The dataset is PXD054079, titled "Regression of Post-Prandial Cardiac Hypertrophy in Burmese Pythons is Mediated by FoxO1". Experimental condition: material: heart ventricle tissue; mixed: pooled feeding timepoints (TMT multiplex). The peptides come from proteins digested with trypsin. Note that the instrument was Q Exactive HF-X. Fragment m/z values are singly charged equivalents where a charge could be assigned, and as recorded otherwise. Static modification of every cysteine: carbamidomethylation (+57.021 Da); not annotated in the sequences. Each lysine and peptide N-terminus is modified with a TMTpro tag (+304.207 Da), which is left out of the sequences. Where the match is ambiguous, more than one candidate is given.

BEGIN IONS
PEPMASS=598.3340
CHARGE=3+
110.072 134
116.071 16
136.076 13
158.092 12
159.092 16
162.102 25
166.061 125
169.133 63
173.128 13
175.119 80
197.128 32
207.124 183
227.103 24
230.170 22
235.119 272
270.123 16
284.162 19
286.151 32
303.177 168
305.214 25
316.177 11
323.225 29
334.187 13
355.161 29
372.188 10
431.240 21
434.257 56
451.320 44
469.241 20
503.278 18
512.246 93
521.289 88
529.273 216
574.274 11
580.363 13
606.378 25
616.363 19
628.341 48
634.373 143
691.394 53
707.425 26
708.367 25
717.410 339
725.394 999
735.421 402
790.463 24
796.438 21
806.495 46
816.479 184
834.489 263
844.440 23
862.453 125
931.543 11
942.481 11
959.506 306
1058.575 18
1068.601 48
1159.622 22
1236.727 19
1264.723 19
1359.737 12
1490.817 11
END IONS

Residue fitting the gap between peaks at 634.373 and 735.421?
The distance between the peaks is 101.048, which fits the residue mass of threonine (T), 101.048.

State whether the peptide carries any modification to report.
No modifications to list.

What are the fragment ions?
725.394	y6
735.421	b4
717.410	b4-H2O
959.506	y8
235.119	int(PH)
834.489	b5
529.273	y4
816.479	b5-H2O
207.124	int(PH-CO)
303.177	y2
634.373	b3
110.072	imm H
862.453	y7
512.246	y4-NH3
521.289	b2
175.119	y1
169.133	int(VP-CO)
434.257	b1
1068.601	b7
628.341	y5
806.495	a5
286.151	y2-NH3
197.128	int(VP)
355.161	int(PEQ)
707.425	a4
606.378	a3
305.214	intact tag
708.367	y6-NH3
227.103	int(PE)
844.440	y7-H2O
1159.622	y10
431.240	int(VPHP)
1264.723	b9
616.363	b3-H2O
1236.727	a9
503.278	b2-H2O
1058.575	y9
334.187	int(VPH)
1359.737	y12
158.092	y1-NH3
931.543	b6
942.481	y8-NH3
1490.817	b11

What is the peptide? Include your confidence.
ESLTVPHPVPEQR
Confidence: secure, 99%
Could also be: none

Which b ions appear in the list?
b1, b2, b3, b4, b5, b6, b7, b9 and b11.

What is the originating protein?
Protein NDRG2 (NDRG2, A0A9F2R6K6), residues 355 to 367.

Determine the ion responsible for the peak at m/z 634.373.
m/z 634.373 is b3: the first 3 residues (ESL), charge 1+.